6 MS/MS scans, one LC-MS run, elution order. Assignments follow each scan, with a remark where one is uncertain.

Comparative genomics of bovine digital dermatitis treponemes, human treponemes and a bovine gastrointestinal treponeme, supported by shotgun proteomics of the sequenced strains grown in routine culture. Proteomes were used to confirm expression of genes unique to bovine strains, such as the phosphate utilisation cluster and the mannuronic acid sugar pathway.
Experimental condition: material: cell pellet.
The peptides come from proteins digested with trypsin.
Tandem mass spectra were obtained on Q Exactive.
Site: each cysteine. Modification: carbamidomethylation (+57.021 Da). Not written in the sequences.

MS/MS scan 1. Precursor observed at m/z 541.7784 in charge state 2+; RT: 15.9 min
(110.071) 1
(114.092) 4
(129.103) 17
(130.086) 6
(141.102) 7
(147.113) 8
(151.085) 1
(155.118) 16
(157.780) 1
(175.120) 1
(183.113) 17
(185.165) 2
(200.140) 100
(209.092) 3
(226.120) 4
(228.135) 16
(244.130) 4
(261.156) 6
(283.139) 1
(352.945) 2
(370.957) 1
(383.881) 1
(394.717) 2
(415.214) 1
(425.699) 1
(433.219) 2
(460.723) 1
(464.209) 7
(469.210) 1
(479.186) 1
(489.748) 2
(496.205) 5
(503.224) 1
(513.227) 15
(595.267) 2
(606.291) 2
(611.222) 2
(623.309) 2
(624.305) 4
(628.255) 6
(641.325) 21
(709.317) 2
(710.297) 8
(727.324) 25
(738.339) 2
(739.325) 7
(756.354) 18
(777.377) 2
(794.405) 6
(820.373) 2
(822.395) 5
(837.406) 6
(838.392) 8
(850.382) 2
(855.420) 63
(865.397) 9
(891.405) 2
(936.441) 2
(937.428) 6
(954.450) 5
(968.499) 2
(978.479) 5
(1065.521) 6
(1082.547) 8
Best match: NIVDKTENK, carrying a sodium ion in place of a proton (+21.982 Da) at an undetermined site
Probability: 90%
Could also be: none close
Peak annotations:
200.14 a2
855.42 y7
641.33 y5
756.35 y6
129.10 y1-H2O
228.14 b2
513.23 y4
838.39 y7-NH3
1082.55 prec
147.11 y1
739.33 y6-NH3
837.41 y7-H2O
261.16 y2
130.09 y1-NH3
794.41 a7
496.21 y4-NH3
822.40 b7
244.13 y2-NH3
968.50 y8
936.44 b8
623.31 y5-H2O
738.34 y6-H2O

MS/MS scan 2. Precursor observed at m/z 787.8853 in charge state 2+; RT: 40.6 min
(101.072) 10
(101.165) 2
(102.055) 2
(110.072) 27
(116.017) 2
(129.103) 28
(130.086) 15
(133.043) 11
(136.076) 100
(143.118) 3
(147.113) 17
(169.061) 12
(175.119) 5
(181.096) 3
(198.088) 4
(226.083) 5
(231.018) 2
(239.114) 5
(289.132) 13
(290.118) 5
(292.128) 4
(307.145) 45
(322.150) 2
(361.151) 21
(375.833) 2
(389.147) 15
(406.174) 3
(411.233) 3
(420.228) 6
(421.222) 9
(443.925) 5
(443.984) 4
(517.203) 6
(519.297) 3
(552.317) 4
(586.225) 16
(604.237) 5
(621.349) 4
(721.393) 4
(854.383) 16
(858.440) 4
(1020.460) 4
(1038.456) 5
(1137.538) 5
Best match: unidentified

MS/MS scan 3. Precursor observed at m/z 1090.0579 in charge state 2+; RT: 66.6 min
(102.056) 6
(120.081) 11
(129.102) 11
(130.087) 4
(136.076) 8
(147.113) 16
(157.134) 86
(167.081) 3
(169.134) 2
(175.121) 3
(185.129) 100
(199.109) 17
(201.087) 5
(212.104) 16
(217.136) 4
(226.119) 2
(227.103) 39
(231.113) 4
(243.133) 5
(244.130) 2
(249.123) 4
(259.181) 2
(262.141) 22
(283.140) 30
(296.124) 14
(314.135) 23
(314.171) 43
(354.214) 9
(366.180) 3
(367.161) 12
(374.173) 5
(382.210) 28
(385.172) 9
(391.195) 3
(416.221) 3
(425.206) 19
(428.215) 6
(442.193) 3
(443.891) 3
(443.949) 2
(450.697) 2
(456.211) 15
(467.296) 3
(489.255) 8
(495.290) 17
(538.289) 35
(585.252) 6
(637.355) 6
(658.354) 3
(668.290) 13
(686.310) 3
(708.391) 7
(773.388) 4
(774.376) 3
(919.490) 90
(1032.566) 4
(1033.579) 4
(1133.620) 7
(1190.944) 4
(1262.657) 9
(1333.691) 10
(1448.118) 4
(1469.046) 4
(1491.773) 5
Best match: AIEFPESAAETLPNAVLYDK at M+1
Probability: 99%
Could also be: none close
Bonds covered: 15 of 19; Stretches of unproven order: A1-I2, F4-E6, P13-N14
Peak annotations:
185.13 b2
919.49 y8
157.13 a2
314.17 b3
227.10 internal PE
538.29 y4
283.14 internal PNA
382.21 internal PNAV
314.14 internal PES
262.14 y2
425.21 y3
495.29 internal PNAVL
199.11 internal PE-CO
212.10 internal PN
147.11 y1
456.21 internal PESAA
296.12 internal PES-H2O
120.08 immonium F
129.10 y1-H2O
1333.69 y12
385.17 internal PESA
1262.66 y11
136.08 immonium Y
708.39 y6
1133.62 y10
637.36 y5
102.06 immonium E
585.25 internal PESAAE
1491.77 y14
243.13 internal IE
201.09 internal AE
374.17 internal EFP
1033.58 y9 13C
1032.57 y9
130.09 y1-NH3
774.38 b7
658.35 y12-H2O^2+
244.13 y2-H2O

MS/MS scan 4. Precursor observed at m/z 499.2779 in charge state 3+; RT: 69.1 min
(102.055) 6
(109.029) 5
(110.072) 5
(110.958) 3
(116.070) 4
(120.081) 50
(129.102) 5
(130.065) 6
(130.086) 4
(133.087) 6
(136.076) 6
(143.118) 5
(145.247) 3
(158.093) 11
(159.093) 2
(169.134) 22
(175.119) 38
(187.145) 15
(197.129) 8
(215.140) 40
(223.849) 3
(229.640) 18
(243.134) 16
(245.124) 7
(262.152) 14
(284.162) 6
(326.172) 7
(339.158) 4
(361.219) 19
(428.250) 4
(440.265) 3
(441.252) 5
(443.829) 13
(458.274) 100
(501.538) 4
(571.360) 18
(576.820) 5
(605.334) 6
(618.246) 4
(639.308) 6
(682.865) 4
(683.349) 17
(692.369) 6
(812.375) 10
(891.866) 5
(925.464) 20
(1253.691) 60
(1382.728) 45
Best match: IETILAFDIPVSR and a sodium ion in place of a proton (+21.982 Da), position not fixed by the fragments
Probability: 90%
Could also be: none close
Peak annotations:
458.27 y4
1253.69 y11
120.08 immonium F
1382.73 y12
215.14 a2
175.12 y1
169.13 internal PV-CO
925.46 b8
361.22 y3
571.36 y5
229.64 y4^2+
683.35 y12-NH3^2+
243.13 b2
262.15 y2
158.09 y1-NH3
197.13 internal PV
245.12 y2-NH3
326.17 b3-H2O
284.16 internal PVS
102.06 immonium E
441.25 y4-NH3
576.82 y10^2+
682.87 y12-H2O^2+
440.27 y4-H2O

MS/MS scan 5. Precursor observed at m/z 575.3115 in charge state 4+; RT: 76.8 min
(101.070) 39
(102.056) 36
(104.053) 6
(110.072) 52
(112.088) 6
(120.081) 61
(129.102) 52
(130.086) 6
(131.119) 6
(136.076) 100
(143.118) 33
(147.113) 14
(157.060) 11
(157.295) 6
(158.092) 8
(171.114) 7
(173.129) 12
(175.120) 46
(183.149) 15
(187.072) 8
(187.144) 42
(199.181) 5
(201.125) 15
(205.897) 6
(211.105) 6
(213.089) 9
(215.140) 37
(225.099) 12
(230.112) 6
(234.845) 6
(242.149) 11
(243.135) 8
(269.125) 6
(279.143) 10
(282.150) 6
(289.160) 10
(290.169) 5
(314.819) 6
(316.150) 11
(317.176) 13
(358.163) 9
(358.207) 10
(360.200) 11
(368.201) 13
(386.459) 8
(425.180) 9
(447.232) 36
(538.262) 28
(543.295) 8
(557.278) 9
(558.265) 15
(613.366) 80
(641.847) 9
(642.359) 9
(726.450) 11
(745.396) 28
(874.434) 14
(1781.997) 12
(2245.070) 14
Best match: HSEAITKETISLLEGLQSANR at M+1
Probability: 90%
Could also be: none close
Bonds covered: 9 of 20; Stretches of unproven order: H1-S2, E3-A4, T6-L13, G15-Q17
Peak annotations:
110.07 immonium H
175.12 y1
101.07 immonium Q
447.23 y4
102.06 immonium E
538.26 b5
745.40 y7
558.27 y5-NH3
874.43 y8
225.10 b2
360.20 y3
289.16 y2
279.14 y5-H2O^2+
642.36 y12-NH3^2+
557.28 y5-H2O
425.18 b4
158.09 y1-NH3
112.09 immonium R-NH3

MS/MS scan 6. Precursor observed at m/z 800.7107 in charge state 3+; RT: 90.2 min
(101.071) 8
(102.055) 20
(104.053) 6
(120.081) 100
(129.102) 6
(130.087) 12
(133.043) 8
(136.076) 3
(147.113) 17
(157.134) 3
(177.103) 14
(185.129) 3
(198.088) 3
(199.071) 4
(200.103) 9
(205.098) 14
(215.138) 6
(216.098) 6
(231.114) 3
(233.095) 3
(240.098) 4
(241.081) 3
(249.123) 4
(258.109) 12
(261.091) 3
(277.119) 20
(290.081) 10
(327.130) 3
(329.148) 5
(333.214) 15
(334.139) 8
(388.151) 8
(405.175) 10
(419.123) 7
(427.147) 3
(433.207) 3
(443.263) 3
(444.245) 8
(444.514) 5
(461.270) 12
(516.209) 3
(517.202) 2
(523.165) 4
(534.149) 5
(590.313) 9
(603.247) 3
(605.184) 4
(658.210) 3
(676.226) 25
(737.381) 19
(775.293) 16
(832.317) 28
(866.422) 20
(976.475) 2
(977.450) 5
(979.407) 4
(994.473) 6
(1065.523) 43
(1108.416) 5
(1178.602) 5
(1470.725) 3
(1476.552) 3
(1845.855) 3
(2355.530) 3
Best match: CEEDAAVGFELLAQEFEQSVK at M+1
Probability: 99%
Could also be: none close
Bonds covered: 17 of 20; Stretches of unproven order: C1-E2, F9-E10, S19-V20
Peak annotations:
120.08 immonium F
1065.52 y9
832.32 b8
676.23 b6
277.12 internal FE
866.42 y7
102.06 immonium E
737.38 y6
147.11 y1
775.29 b7
333.21 y3
205.10 internal GF
177.10 internal GF-CO
461.27 y4
130.09 y1-NH3
258.11 internal QE
290.08 b2
405.18 internal QEF
200.10 internal AQ
590.31 y5
101.07 immonium Q
444.25 y4-NH3
334.14 internal GFE
133.04 a1
419.12 b3
216.10 internal QS
129.10 y1-H2O
994.47 y8
534.15 b4
329.15 internal AQE
1108.42 b10
1178.60 y10
977.45 y8-NH3
240.10 internal QE-H2O
605.18 b5
249.12 internal FE-CO
433.21 internal VGFE
198.09 internal QS-H2O
443.26 y4-H2O
185.13 internal LA
658.21 b6-H2O
157.13 internal LA-CO
976.48 y8-H2O